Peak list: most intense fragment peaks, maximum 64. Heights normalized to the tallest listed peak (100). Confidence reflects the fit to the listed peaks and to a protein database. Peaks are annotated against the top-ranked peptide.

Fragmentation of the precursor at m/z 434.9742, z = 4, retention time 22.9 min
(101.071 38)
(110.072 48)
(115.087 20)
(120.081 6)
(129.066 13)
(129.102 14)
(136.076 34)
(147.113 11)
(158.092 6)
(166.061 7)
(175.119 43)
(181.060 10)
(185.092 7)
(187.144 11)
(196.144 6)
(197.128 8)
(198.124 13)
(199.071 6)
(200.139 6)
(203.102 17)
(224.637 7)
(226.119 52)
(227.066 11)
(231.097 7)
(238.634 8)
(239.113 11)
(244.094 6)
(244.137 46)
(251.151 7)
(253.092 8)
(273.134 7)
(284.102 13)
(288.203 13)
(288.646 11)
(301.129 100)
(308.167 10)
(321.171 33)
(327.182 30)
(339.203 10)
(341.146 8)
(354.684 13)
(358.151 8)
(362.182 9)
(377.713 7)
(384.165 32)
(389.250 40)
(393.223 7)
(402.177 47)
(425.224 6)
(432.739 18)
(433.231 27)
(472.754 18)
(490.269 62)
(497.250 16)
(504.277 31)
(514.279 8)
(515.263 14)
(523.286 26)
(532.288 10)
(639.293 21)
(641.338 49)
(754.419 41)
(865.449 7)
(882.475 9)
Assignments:
ion	m/z
y1 +R	175.119
y2 +L	288.203
y3 +T	389.250
y4 +D	504.277
y5 +H	641.338
y5^2	321.171
y6 +L	754.419
y6^2	377.713
y7 +Q	882.475
y8^2 +P	490.269
y8^3	327.182
b2 +YH	301.129
b3 +T	402.177
b4 +L	515.263
y1-NH3	158.092
y7-NH3	865.449
y7-H2O^2	432.739
y7-NH3^2	433.231
b3-H2O	384.165
b4-H2O	497.250
a2	273.134
PQ-CO internal	198.124
PQ internal	226.119
HT internal	239.113
QD internal	244.094
LH internal	251.151
HD internal	253.092
PQL internal	339.203
QDP internal	341.146
imm(Q)	101.071
imm(H)	110.072
imm(Y)	136.076
Best hit: YHTLQDPQLHDTLR
Certainty: very strong
Modifications: none
Elemental formula: C76H117N23O24
Precursor error: +2.0 ppm
Matched intensity: 70%
Precursor neutral mass: 1735.868 Da

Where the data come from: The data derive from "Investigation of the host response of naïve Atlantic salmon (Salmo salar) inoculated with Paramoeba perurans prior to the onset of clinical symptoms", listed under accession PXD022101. This sample is of Salmo salar origin. The sample: material: blood serum. The proteins had been digested by trypsin. For these measurements the instrument was Q Exactive and fragmentation was done by HCD.